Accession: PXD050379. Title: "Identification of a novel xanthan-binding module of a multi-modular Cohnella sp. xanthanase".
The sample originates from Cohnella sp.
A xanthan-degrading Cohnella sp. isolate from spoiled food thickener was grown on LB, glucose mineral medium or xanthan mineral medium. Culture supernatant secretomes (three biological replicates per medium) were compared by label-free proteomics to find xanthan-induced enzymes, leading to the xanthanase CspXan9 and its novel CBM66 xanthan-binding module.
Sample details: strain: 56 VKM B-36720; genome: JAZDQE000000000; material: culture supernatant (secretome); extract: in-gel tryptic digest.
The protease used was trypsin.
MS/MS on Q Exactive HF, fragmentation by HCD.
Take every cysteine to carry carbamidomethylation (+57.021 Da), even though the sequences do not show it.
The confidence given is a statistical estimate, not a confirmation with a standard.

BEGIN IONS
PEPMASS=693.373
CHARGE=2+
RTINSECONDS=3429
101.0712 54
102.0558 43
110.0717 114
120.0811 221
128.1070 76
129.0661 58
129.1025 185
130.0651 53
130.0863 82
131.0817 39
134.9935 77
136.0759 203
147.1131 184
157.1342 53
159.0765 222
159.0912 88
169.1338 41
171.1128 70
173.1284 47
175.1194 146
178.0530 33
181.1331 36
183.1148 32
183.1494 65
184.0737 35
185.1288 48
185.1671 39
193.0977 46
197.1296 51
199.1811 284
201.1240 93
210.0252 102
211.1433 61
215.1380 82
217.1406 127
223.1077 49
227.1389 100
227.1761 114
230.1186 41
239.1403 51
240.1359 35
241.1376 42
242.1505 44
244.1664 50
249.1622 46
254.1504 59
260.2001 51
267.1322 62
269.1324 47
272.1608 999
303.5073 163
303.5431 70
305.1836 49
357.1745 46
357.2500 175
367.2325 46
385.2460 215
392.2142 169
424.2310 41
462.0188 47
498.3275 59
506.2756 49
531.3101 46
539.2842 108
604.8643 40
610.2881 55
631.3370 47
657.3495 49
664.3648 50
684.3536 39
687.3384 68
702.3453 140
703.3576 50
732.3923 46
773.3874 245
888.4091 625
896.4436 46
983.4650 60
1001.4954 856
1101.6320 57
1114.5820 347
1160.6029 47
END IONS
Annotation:
| m/z | ion |
|---|---|
| 120.0811 | Imm-F |
| 129.1025 | y1-H2O |
| 130.0863 | y1-NH3 |
| 131.0817 | a2 |
| 136.0759 | Imm-Y |
| 147.1131 | y1 |
| 159.0765 | b2 |
| 171.1128 | internal-GL |
| 199.1811 | internal-LL-CO |
| 227.1761 | internal-LL |
| 244.1664 | a3 |
| 254.1504 | b3-H2O |
| 272.1608 | b3 |
| 305.1836 | y3 |
| 357.2500 | a4 |
| 367.2325 | b4-H2O |
| 385.2460 | b4 |
| 392.2142 | y4 |
| 498.3275 | b5 |
| 539.2842 | y5 |
| 702.3453 | y6 |
| 773.3874 | y7 |
| 888.4091 | y8 |
| 1001.4954 | y9 |
| 1114.5820 | y10 |
Sequence: TGLLIDAYFSGTK (prob. 0.99)
Modified residues: none; Molecular formula: C64H100N14O20; Calculated monoisotopic mass: 1384.7238 Da; Explained intensity: 63%; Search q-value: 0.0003; Precursor neutral mass: 1384.731 Da; Stretches of unproven order: T1-G2, G11-T12